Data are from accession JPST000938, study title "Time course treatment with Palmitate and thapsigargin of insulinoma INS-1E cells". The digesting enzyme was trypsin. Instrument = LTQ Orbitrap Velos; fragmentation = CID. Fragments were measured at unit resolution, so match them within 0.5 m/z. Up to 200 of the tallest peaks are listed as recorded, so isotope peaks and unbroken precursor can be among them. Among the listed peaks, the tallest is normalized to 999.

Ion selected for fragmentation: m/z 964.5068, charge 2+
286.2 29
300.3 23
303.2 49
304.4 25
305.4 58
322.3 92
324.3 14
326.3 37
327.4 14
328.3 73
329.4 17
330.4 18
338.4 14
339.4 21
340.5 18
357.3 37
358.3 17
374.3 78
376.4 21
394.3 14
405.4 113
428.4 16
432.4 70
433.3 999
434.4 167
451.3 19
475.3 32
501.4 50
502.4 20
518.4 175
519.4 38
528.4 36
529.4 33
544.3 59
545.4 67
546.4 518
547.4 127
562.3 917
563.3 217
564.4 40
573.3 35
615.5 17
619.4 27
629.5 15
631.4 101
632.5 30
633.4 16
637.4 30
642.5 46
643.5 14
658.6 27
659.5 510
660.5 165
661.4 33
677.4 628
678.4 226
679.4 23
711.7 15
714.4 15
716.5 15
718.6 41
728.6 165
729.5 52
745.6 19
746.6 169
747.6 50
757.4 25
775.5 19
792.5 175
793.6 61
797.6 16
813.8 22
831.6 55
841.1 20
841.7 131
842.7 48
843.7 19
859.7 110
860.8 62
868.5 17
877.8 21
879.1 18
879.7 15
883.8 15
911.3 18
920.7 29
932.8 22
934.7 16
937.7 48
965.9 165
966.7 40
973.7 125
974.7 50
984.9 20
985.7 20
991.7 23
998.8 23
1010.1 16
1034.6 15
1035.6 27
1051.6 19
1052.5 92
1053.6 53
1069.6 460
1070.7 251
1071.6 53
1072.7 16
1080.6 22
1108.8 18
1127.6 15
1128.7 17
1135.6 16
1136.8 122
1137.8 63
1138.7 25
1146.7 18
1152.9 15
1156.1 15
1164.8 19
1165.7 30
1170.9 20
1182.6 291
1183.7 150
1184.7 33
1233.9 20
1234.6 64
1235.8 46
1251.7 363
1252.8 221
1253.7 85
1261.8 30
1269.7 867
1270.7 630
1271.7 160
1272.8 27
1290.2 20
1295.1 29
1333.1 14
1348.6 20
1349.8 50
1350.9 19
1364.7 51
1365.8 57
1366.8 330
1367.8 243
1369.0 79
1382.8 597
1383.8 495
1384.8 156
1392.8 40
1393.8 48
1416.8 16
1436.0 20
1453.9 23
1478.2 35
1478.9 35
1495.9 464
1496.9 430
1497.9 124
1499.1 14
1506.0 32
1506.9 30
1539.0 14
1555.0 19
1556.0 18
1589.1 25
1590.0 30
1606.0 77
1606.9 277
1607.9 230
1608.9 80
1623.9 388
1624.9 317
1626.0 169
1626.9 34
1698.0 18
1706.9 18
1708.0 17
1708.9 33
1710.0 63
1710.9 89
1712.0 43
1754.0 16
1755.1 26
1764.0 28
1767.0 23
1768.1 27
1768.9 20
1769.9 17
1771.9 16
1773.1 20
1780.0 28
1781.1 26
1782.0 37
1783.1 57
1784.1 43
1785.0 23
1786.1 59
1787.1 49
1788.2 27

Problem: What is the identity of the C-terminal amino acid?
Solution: R (arginine).

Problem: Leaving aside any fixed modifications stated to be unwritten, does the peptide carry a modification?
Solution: The answer is yes: an iTRAQ 8-plex tag on the N-terminus.

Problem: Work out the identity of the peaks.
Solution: 433.3 (b1), 562.3 (y6), 1269.7 (y12), 1270.7 (y12 isotope), 677.4 (y7), 1382.8 (y13), 546.4 (b2), 659.5 (b3), 1383.8 (y13 isotope), 1495.9 (y14), 1069.6 (y10), 1496.9 (y14 isotope), 1251.7 (b8), 1366.8 (b9), 1182.6 (y11), 1070.7 (y10 isotope), 1367.8 (b9 isotope), 678.4 (y7 isotope), 1252.8 (b8 isotope), 563.3 (y6 isotope), 518.4 (a2), 792.5 (y8), 746.6 (b4), 1626.0 (b12), 434.4 (b1 isotope), 728.6 (b4-H2O), 660.5 (b3 isotope), 1183.7 (y11 isotope), 841.7 (b5-H2O), 547.4 (b2 isotope), 973.7 (b6), 1136.8 (b7), 405.4 (a1), 859.7 (b5), 631.4 (a3), 1052.5 (y10-NH3), 374.3 (y4), 545.4 (y6-NH3), 1234.6 (b8-NH3), 1137.8 (b7 isotope), 860.8 (b5 isotope), 793.6 (y8 isotope), 1365.8 (y13-NH3), 831.6 (a5), 1053.6 (y10-NH3 isotope), 1364.7 (y13-H2O), 974.7 (b6 isotope), 747.6 (b4 isotope), 1349.8 (b9-NH3), 303.2 (y3), 1235.8 (b8-NH3 isotope), 642.5 (b3-NH3), 718.6 (a4), 357.3 (y4-NH3), 528.4 (b2-H2O), 1626.9 (b12 isotope), 475.3 (y5), 1165.7 (y11-NH3), 286.2 (y3-NH3), 1453.9 (b10), 1350.9 (b9-NH3 isotope), 643.5 (b3-NH3 isotope)

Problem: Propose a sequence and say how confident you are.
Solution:
* (+304.21)-QILSLNYDDSTAAGR (0.99)

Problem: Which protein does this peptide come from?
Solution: WASH complex subunit 5 (Washc5, A0A8I6AFP0, Rattus norvegicus), residues 482 to 496 (not unique: other genes encoding it, 1).

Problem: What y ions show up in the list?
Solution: y3, y4, y5, y6, y7, y8, y10, y11, y12, y13 and y14.

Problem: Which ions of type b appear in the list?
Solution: b1, b2, b3, b4, b5, b6, b7, b8, b9, b10 and b12.